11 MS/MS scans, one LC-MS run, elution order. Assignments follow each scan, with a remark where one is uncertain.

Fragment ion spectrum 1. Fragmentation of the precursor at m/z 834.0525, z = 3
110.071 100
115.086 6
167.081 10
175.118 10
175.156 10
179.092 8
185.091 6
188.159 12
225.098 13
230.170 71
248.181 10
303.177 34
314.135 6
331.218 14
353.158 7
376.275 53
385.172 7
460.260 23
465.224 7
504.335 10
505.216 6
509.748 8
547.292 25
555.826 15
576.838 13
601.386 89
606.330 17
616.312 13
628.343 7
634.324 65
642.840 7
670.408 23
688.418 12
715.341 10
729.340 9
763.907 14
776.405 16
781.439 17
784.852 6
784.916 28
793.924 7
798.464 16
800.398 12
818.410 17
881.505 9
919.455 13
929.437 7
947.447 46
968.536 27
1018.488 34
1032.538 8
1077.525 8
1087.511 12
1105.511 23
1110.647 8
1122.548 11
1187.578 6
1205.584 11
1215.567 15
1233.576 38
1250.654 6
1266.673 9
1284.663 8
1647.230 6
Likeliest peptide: (tmt)-TESSPSEASQHSM(ox)QS(ph)PQK(tmt)
P(correct): 0.95
Chemical formula: C93[13C]8H165N26[15N]2O41PS
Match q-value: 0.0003
From protein: Sex comb on midleg-like protein 2 (SCML2, Q9UQR0)
Position in protein: 253-270
Order not shown by the fragments: P5-S6, H11-S12, M13-S15
Peaks accounted for: 110.07 is immonium H, 167.08 is internal-SP-H2O, 185.09 is internal-SP, 225.10 is internal-HS, 230.17 is tag ion, 314.14 is internal-PSE, 331.22 is b(1), 353.16 is internal-SQH, 376.28 is y(1), 385.17 is internal-PSEA, 460.26 is b(2), 504.34 is y(2), 547.29 is b(3), 601.39 is y(3), 606.33 is a(4), 616.31 is b(4)-H2O, 634.32 is b(4), 670.41 is y(4)-H3PO4, 729.34 is b(12)++, 798.46 is y(5)-H3PO4, 800.40 is b(6)-H2O, 818.41 is b(6), 919.46 is a(7), 929.44 is b(7)-H2O, 947.45 is b(7), 1018.49 is b(8), 1032.54 is y(7)-H3PO4, 1077.53 is a(9), 1087.51 is b(9)-H2O, 1105.51 is b(9), 1205.58 is a(10), 1215.57 is b(10)-H2O, 1233.58 is b(10)

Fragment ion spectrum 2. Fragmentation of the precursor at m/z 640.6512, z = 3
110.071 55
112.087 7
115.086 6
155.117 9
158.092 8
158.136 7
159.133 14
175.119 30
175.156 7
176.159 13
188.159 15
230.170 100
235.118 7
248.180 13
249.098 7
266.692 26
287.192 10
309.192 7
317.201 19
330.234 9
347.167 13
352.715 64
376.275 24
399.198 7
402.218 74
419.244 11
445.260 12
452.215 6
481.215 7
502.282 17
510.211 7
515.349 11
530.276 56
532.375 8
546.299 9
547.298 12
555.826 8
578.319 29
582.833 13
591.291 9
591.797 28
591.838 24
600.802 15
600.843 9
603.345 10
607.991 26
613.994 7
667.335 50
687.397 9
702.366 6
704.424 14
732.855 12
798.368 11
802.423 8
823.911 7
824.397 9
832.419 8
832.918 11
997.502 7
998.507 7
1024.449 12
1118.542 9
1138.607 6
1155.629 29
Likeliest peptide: (tmt)-GDQHPGS(ph)IDGDRK(tmt)
P(correct): 0.99
Chemical formula: C71[13C]8H129N22[15N]2O29P
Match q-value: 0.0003
From protein: Non-receptor tyrosine-protein kinase TNK1 (TNK1, Q13470)
Position in protein: 462-474
Order not shown by the fragments: P5-D9, G10-D11
Peaks accounted for: 110.07 is immonium H, 112.09 is immonium R-NH3, 230.17 is tag ion, 235.12 is internal-HP, 266.69 is y(2)++, 287.19 is b(1), 352.72 is y(4)++, 376.28 is y(1), 402.22 is b(2), 502.28 is a(3), 515.35 is y(2)-NH3, 530.28 is b(3), 532.38 is y(2), 578.32 is y(9)-H3PO4++, 607.99 is p-H3PO4+++, 667.34 is b(4), 687.40 is y(4)-NH3, 704.42 is y(4), 802.42 is y(5)-NH3, 1118.54 is b(9)-H3PO4, 1155.63 is y(9)-H3PO4

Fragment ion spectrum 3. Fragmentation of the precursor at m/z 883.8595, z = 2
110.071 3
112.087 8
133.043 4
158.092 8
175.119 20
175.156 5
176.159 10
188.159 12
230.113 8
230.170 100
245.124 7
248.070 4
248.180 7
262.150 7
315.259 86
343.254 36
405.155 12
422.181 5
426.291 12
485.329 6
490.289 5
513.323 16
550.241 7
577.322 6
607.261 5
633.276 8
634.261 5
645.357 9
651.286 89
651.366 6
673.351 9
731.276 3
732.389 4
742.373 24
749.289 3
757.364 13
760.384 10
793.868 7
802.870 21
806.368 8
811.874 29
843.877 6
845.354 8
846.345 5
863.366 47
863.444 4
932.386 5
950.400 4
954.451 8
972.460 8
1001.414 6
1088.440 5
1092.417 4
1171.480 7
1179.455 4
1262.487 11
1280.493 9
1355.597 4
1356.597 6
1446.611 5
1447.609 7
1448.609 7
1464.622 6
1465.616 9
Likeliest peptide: (tmt)-IM(ox)SC(cam)S(ph)PDTQC(cam)SR
P(correct): 0.98
Chemical formula: C62[13C]4H113N19[15N]O28PS3
From protein: (E3-independent) E2 ubiquitin-conjugating enzyme (UBE2O, Q9C0C9)
Position in protein: 397-408
Order not shown by the fragments: C4-S5, P6-D7
Peaks accounted for: 112.09 is immonium R-NH3, 133.04 is immonium C(cam), 158.09 is y(1)-NH3, 175.12 is y(1), 230.11 is internal-TQ, 230.17 is tag ion, 245.12 is y(2)-NH3, 248.07 is internal-SC(cam), 262.15 is y(2), 315.26 is a(1), 343.25 is b(1), 405.16 is y(3)-NH3, 422.18 is y(3), 426.29 is b(2)-CH4SO, 490.29 is b(2), 513.32 is b(3)-CH4SO, 550.24 is y(4), 577.32 is b(3), 633.28 is y(5)-H2O, 634.26 is y(5)-NH3, 651.29 is y(5), 673.35 is b(4)-CH4SO, 749.29 is y(6)-NH3, 806.37 is b(5)-H3PO4, 845.35 is y(7)-H2O, 846.35 is y(7)-NH3, 863.37 is y(7), 932.39 is y(8)-H3PO4, 1092.42 is y(9)-H3PO4, 1179.46 is y(10)-H3PO4

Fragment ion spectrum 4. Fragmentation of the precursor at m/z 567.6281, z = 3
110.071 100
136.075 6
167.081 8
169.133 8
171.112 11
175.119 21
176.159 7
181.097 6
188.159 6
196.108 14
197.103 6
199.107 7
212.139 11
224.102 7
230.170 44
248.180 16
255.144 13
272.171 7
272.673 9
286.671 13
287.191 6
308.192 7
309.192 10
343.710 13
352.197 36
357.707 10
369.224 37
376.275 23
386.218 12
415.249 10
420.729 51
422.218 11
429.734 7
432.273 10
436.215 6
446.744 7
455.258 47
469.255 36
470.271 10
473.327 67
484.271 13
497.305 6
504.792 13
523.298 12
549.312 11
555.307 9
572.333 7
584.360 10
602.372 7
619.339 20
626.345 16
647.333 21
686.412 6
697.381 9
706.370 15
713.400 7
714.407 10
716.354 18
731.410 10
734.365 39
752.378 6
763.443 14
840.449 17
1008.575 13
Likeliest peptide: (tmt)-RGEAAGS(ph)PVPTPPR
P(correct): 0.99
Chemical formula: C67[13C]4H119N21[15N]O24P
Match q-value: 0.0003
From protein: Bcl-2-like protein 12 (BCL2L12, Q9HB09)
Position in protein: 23-36
Order not shown by the fragments: R1-E3, P8-P10
Peaks accounted for: 175.12 is y(1), 230.17 is tag ion, 255.14 is y(2)-NH3, 272.17 is y(2), 286.67 is b(3)++, 352.20 is y(3)-NH3, 357.71 is b(5)++, 369.22 is y(3), 386.22 is b(6)++, 420.73 is b(7)-H3PO4++, 469.26 is b(8)-H3PO4++, 470.27 is y(4), 549.31 is y(5)-H2O, 555.31 is b(3)-NH3, 572.33 is b(3), 626.35 is b(4)-NH3, 686.41 is a(5), 697.38 is b(5)-NH3, 714.41 is b(5), 763.44 is y(7), 840.45 is b(7)-H3PO4

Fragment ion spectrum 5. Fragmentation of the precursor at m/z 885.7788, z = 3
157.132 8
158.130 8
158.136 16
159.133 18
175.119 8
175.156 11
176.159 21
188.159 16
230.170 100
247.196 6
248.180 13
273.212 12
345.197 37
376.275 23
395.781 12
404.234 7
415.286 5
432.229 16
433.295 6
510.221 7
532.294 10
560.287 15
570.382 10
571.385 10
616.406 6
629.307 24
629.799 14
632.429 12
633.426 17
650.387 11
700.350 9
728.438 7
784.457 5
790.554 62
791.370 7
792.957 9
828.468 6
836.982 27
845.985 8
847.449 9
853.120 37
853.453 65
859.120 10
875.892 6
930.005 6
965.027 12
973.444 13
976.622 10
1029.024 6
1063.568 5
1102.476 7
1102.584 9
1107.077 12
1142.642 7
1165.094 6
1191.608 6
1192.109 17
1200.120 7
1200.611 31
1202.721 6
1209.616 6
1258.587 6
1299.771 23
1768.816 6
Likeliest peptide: (tmt)-DSQS(ph)ASGEERPPEADGK(tmt)K(tmt)
P(correct): 0.95
Chemical formula: C99[13C]12H183N27[15N]3O42P
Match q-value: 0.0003
From protein: Protein PRRC2A (PRRC2A, P48634)
Position in protein: 360-377
Order not shown by the fragments: A5-E8, P12-E13, A14-D15, G16-K17
Peaks accounted for: 230.17 is tag ion, 345.20 is b(1), 376.28 is y(1), 395.78 is y(3)++, 404.23 is a(2), 415.29 is internal-GK(tmt), 432.23 is b(2), 510.22 is internal-PPEAD, 532.29 is a(3), 560.29 is b(3), 629.31 is b(4)-H3PO4, 629.80 is b(10)-H3PO4++, 650.39 is y(8)++, 700.35 is b(5)-H3PO4, 728.44 is y(9)++, 790.55 is y(3), 791.37 is b(13)-H3PO4++, 792.96 is y(10)++, 853.12 is p-H3PO4+++, 853.45 is p-H3PO4+++ isotope, 965.03 is y(14)++, 973.44 is b(8)-H3PO4, 976.62 is y(5), 1063.57 is y(16)-H3PO4++, 1102.48 is b(9)-H3PO4, 1107.08 is y(17)-H3PO4++, 1202.72 is y(7), 1258.59 is b(10)-H3PO4, 1299.77 is y(8)

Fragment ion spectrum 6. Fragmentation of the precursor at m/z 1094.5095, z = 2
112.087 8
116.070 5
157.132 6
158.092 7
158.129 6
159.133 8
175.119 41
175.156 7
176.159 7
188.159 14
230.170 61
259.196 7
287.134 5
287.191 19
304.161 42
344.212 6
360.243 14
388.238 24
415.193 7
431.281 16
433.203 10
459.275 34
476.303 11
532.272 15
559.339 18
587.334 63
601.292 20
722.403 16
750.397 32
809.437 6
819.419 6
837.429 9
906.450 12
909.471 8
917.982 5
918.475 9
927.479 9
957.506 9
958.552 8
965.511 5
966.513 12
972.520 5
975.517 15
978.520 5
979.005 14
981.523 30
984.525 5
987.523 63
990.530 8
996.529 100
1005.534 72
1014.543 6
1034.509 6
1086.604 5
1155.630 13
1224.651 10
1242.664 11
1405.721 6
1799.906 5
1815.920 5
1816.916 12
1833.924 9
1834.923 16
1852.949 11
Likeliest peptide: (tmt)-GTAQYSS(ph)QK(tmt)S(ph)VEER
P(correct): 0.95
Chemical formula: C80[13C]8H146N22[15N]2O36P2
From protein: Plakophilin-2 (PKP2, Q99959)
Position in protein: 126-139
Order not shown by the fragments: S7-S10
Peaks accounted for: 112.09 is immonium R-NH3, 158.09 is y(1)-NH3, 175.12 is y(1), 230.17 is tag ion, 259.20 is a(1), 287.13 is y(2)-NH3, 287.19 is b(1), 304.16 is y(2), 360.24 is a(2), 388.24 is b(2), 415.19 is y(3)-H2O, 431.28 is a(3), 433.20 is y(3), 459.28 is b(3), 532.27 is y(4), 559.34 is a(4), 587.33 is b(4), 601.29 is y(5)-H3PO4, 722.40 is a(5), 750.40 is b(5), 809.44 is a(6), 819.42 is b(6)-H2O, 837.43 is b(6), 906.45 is b(7)-H3PO4, 958.55 is y(6)-H3PO4, 1034.51 is b(8)-H3PO4, 1086.60 is y(7)-H3PO4

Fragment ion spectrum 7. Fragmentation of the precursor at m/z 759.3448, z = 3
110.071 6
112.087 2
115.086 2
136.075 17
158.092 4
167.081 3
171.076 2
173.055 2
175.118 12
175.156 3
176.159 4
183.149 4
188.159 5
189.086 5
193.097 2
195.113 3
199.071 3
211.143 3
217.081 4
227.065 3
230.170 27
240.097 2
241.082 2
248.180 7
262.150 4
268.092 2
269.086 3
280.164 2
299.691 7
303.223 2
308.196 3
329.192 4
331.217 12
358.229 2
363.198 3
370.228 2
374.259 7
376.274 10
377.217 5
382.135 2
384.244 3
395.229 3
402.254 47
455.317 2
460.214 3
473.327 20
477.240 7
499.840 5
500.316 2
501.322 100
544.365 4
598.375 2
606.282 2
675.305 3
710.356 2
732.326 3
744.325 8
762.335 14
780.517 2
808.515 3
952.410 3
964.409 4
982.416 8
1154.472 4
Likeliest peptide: (tmt)-TAVPPLSEGDGYSS(ph)ENTSR
P(correct): 0.75
Runners-up: (tmt)-TAVPPLSEGDGYS(ph)SENTSR 0.25
Positional isomers that this scan does not fully resolve.
From protein: Histone-lysine N-methyltransferase SETD2 (SETD2, Q9BYW2)
Position in protein: 1832-1850
Peaks accounted for under the best match: 112.09 is immonium R-NH3, 136.08 is immonium Y, 158.09 is y(1)-NH3, 171.08 is internal-TS-H2O, 173.06 is internal-GD, 175.12 is y(1), 183.15 is internal-PL-CO, 189.09 is internal-TS, 195.11 is internal-PP, 199.07 is internal-SE-H2O, 211.14 is internal-PL, 217.08 is internal-SE, 230.17 is tag ion, 262.15 is y(2), 303.22 is a(1), 308.20 is internal-PPL, 331.22 is b(1), 363.20 is y(3), 374.26 is a(2), 384.24 is b(2)-H2O, 395.23 is internal-PPLS, 402.25 is b(2), 460.21 is y(4)-NH3, 473.33 is a(3), 477.24 is y(4), 501.32 is b(3), 598.38 is b(4), 606.28 is y(5), 675.31 is y(6)-H3PO4, 762.34 is y(7)-H3PO4, 780.52 is a(6), 808.52 is b(6), 964.41 is y(18)-H2O++, 982.42 is y(9)-H3PO4, 1154.47 is y(11)-H3PO4

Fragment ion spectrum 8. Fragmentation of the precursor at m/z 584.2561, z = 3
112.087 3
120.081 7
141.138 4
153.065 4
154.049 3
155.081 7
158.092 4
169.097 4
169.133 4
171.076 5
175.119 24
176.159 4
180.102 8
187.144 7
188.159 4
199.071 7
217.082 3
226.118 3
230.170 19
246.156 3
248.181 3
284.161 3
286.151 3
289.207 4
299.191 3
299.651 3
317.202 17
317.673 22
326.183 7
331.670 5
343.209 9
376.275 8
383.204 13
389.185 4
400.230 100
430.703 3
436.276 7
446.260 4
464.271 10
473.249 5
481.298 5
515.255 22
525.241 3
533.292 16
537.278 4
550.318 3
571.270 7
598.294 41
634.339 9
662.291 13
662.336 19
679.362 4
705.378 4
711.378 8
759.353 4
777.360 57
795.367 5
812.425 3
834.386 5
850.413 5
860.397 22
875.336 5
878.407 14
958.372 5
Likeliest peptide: (tmt)-SFS(ph)EDTLM(ox)DGPAR
P(correct): 0.99
Chemical formula: C67[13C]4H113N17[15N]O29PS
From protein: SH2 domain-containing protein 3A (SH2D3A, Q9BRG2)
Position in protein: 123-135
Order not shown by the fragments: S3-D5, T6-L7
Peaks accounted for: 112.09 is immonium R-NH3, 120.08 is immonium F, 155.08 is internal-GP, 158.09 is y(1)-NH3, 169.10 is internal-PA, 175.12 is y(1), 199.07 is internal-DT-H2O, 217.08 is internal-DT, 226.12 is internal-GPA, 230.17 is tag ion, 246.16 is y(2), 289.21 is a(1), 317.20 is b(1), 326.18 is y(3)-NH3, 343.21 is y(3), 383.20 is y(4)-NH3, 400.23 is y(4), 436.28 is a(2), 446.26 is b(2)-H2O, 464.27 is b(2), 515.26 is y(5), 533.29 is b(3)-H3PO4, 598.29 is y(6)-CH4SO, 662.29 is y(6), 662.34 is b(4)-H3PO4, 711.38 is y(7)-CH4SO, 777.36 is b(5)-H3PO4, 812.43 is y(8)-CH4SO, 875.34 is b(5), 878.41 is b(6)-H3PO4, 958.37 is b(6)-H2O

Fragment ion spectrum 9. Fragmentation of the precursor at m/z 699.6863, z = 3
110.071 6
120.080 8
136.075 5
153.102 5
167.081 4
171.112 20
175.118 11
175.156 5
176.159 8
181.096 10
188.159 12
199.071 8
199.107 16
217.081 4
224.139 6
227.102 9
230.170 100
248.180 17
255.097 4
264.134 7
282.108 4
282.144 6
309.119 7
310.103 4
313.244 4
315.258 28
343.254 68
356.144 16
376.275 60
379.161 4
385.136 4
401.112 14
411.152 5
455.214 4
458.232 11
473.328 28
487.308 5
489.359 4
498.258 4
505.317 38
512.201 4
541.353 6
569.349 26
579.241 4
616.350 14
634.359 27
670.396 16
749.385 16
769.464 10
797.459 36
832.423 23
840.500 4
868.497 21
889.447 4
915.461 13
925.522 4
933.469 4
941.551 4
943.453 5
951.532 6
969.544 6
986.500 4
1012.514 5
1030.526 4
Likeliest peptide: (tmt)-LPEEVATPTT(ph)DEEK(tmt)
P(correct): 0.80
Runners-up: (tmt)-LPEEVATPT(ph)TDEEK(tmt) 0.15
Positional isomers that this scan does not fully resolve.
From protein: DNA-directed RNA polymerase I subunit RPA1 (POLR1A, O95602)
Position in protein: 351-364
Peaks accounted for under the best match: 171.11 is internal-VA, 181.10 is internal-TP-H2O, 199.11 is internal-TP, 227.10 is internal-PE, 230.17 is tag ion, 315.26 is a(1), 343.25 is b(1), 356.14 is internal-PEE, 376.28 is y(1), 455.21 is internal-PEEV, 487.31 is y(2)-H2O, 505.32 is y(2), 541.35 is a(3), 569.35 is b(3), 616.35 is y(3)-H2O, 634.36 is y(3), 749.39 is y(4), 769.46 is a(5), 797.46 is b(5), 832.42 is y(5)-H3PO4, 840.50 is a(6), 868.50 is b(6), 933.47 is y(6)-H3PO4, 941.55 is a(7), 951.53 is b(7)-H2O, 969.54 is b(7), 1030.53 is y(7)-H3PO4

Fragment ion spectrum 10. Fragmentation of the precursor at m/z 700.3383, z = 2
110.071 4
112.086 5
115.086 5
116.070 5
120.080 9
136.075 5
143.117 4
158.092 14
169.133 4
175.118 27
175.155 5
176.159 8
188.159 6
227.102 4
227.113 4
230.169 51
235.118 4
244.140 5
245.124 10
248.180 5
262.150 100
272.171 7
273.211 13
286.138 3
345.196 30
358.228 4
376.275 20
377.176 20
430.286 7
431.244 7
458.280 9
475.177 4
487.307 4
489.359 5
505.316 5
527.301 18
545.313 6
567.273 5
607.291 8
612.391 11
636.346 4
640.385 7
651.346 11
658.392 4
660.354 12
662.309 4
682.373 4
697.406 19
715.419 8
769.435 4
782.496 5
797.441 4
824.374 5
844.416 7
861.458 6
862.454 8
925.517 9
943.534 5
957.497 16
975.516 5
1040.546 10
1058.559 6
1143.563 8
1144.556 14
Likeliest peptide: (tmt)-DLS(ph)LGLDDSR
P(correct): 0.99
Chemical formula: C52[13C]4H96N14[15N]O24P
From protein: Cyclin-dependent kinase 13 (CDK13, Q14004)
Position in protein: 1046-1055
Order not shown by the fragments: S3-L4, G5-D7
Peaks accounted for: 112.09 is immonium R-NH3, 158.09 is y(1)-NH3, 175.12 is y(1), 230.17 is tag ion, 244.14 is y(2)-H2O, 245.12 is y(2)-NH3, 262.15 is y(2), 286.14 is internal-GLD, 345.20 is b(1), 377.18 is y(3), 430.29 is a(2), 458.28 is b(2), 475.18 is y(4)-NH3, 527.30 is b(3)-H3PO4, 640.39 is b(4)-H3PO4, 651.35 is p-H3PO4++, 662.31 is y(6), 697.41 is b(5)-H3PO4, 844.42 is y(8)-H3PO4, 925.52 is b(7)-H3PO4, 957.50 is y(9)-H3PO4, 1040.55 is b(8)-H3PO4

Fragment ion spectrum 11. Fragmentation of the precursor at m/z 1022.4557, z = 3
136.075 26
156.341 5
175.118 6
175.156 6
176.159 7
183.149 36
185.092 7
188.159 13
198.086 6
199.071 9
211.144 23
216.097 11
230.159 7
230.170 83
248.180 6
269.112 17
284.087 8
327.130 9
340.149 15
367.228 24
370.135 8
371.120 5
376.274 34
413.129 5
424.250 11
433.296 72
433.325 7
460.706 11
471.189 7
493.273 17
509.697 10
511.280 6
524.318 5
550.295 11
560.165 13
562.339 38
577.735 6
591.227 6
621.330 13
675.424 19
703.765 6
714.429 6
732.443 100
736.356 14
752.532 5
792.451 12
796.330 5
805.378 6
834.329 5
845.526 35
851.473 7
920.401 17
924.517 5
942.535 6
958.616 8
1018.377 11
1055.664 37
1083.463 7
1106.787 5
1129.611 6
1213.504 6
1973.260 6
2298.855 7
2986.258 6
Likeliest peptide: (tmt)-HGS(ph)GADS(ph)DYENTQSGDPLLGLEGK(tmt)
P(correct): 0.90
Runners-up: (tmt)-HGS(ph)GADSDY(ph)ENTQSGDPLLGLEGK(tmt) 0.05
Positional isomers that this scan does not fully resolve.
Chemical formula: C117[13C]8H197N31[15N]2O52P2
From protein: ARF GTPase-activating protein GIT1 (GIT1, Q9Y2X7)
Position in protein: 590-613
Order not shown by the fragments: S3-D6, S7-D16
Peaks accounted for under the best match: 136.08 is immonium Y, 183.15 is internal-PL-CO, 198.09 is internal-NT-H2O, 211.14 is internal-PL, 216.10 is internal-NT, 230.17 is tag ion, 367.23 is b(1), 376.27 is y(1), 424.25 is b(2), 433.30 is y(2), 493.27 is b(3)-H3PO4, 509.70 is b(8)-H3PO4++, 550.30 is b(4)-H3PO4, 562.34 is y(3), 591.23 is b(9)-H3PO4++, 621.33 is b(5)-H3PO4, 675.42 is y(4), 714.43 is y(5)-H2O, 732.44 is y(5), 736.36 is b(6)-H3PO4, 834.33 is b(6), 845.53 is y(6), 958.62 is y(7), 1018.38 is b(8)-H3PO4, 1055.66 is y(8)

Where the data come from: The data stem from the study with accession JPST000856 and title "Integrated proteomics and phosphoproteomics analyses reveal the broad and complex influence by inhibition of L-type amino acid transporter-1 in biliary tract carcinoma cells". Sample organism: Homo sapiens. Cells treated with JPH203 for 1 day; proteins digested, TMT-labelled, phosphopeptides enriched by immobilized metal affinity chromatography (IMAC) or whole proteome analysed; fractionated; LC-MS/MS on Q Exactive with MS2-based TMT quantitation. Experimental condition: strain: KKU-213; material: biliary tract cancer cells; extract: IMAC phosphopeptide enrichment. Digest: trypsin. Instrument = Q Exactive.